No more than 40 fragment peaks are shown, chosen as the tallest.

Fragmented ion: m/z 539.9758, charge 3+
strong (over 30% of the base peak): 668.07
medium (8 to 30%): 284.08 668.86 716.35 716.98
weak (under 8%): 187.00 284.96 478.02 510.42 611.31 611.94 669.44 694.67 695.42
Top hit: GVALHRPDVYLLPPA, probability 0.90
Modified residues: none
Matched intensity: 74%
Precursor neutral mass: 1616.906 Da
Cleavage: one end was not made by the enzyme
Peak assignments:
187.00: y2
284.08: y3
668.07: b12^2
716.35: b13^2

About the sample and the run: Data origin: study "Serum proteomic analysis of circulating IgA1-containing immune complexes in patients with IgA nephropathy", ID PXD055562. The sample comes from Homo sapiens. Digestion was done with trypsin. Recorded on LTQ Orbitrap Velos. Low-resolution MS/MS; allow 0.5 m/z on fragment masses.